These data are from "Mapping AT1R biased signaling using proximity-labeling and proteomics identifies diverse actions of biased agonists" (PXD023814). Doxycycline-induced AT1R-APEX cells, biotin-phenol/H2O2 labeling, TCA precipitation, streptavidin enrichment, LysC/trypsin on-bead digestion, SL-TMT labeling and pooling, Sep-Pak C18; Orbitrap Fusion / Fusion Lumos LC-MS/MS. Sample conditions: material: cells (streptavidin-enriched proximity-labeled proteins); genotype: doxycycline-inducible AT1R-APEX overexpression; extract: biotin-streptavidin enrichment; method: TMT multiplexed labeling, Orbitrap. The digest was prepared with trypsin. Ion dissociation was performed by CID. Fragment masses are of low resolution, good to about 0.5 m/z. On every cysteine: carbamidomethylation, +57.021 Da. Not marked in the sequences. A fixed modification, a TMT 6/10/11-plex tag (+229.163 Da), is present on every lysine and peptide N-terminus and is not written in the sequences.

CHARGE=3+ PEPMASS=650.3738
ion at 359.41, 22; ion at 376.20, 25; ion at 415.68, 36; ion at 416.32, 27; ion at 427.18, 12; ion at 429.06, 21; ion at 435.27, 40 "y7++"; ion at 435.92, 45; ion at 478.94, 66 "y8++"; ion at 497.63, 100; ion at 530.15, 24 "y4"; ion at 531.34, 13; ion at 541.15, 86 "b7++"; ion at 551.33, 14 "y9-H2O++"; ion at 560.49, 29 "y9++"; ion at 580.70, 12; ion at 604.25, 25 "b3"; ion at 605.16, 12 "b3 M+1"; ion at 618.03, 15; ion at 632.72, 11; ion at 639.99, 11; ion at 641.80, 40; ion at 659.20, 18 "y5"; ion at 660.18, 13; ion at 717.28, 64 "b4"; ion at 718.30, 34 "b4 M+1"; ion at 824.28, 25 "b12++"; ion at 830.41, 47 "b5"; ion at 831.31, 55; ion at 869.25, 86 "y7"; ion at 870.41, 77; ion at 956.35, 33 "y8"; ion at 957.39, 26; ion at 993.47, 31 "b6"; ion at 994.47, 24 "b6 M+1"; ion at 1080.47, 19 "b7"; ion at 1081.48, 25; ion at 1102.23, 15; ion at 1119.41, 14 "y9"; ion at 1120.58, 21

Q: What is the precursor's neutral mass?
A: That works out to 1948.100 Da: (m/z − 1.00728) × 3.

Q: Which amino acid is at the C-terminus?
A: Arginine (R)

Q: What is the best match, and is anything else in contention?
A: {"FVQLLYSPIENIQR": "99%"}

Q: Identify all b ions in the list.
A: b3, b4, b5, b6, b7 and b12.